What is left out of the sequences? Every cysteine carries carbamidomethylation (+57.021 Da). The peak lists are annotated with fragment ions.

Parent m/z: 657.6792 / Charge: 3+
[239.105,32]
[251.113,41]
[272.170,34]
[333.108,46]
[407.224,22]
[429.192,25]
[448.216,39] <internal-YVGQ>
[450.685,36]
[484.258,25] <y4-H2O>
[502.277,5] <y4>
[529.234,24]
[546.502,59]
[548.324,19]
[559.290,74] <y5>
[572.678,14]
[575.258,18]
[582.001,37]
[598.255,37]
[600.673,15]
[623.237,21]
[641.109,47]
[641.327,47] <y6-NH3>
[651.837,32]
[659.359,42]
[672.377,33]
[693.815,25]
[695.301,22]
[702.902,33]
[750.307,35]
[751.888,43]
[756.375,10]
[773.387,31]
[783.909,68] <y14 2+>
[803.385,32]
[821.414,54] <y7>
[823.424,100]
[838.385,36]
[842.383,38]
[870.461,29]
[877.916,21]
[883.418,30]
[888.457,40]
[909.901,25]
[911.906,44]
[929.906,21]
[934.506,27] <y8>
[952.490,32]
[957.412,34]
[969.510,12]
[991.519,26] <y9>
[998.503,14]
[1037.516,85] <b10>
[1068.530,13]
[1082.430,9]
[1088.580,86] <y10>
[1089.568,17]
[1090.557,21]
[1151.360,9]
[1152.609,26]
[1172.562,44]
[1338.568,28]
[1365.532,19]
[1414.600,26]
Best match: SFVAVHNQPGLYVGQQAR
Reliability: 0.90
Runners-up: none found
Modified residues: none
Monoisotopic mass: 1970.0122 Da
Source protein: Outer membrane protein Slp (slp, P37194)
Taxon: Escherichia coli
Observed mass: 1970.016 Da
Residues the ladder does not order: S1-A4, V5-Q8, Y12-V13, Q15-R18

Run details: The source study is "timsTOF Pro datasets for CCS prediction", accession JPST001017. Source organism: Escherichia coli. The sample: run type: fraction series; extract: tryptic digest, SCX StageTip fractionation; fraction: SCX fraction 2. The digestion used trypsin. Acquired on timsTOF Pro.